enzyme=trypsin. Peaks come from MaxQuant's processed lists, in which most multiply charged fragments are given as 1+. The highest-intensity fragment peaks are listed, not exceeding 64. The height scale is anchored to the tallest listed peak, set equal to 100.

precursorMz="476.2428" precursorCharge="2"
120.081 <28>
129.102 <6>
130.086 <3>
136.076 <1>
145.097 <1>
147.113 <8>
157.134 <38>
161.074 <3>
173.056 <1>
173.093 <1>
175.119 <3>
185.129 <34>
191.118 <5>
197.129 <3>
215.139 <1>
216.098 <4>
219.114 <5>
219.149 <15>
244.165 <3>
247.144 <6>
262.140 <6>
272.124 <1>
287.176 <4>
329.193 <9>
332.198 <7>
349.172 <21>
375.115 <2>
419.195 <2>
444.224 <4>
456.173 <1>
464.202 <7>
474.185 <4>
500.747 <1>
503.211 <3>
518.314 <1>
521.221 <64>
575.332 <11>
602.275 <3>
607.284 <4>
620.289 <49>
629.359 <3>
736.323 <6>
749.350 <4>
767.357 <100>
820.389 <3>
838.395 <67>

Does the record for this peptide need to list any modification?
Modifications to report: none.

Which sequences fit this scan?
IAFVGDSDK
Certainty: 99%
Other possibilities: none

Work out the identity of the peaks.
120.081 [imm(F)], 129.102 [y1-H2O], 130.086 [y1-NH3], 147.113 [y1], 157.134 [a2], 173.056 [internal GD], 185.129 [b2], 191.118 [internal AF-CO], 219.114 [internal AF], 219.149 [internal FV-CO], 247.144 [internal FV], 262.140 [y2], 272.124 [internal VGD], 332.198 [b3], 349.172 [y3], 375.115 [internal GDSD], 419.195 [internal FVGD], 464.202 [y4], 503.211 [y5-H2O], 521.221 [y5], 602.275 [y6-H2O], 620.289 [y6], 749.350 [y7-H2O], 767.357 [y7], 820.389 [y8-H2O], 838.395 [y8]

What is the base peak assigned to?
The ion y7 accounts for m/z 767.357: the last 7 residues (FVGDSDK), charge 1+.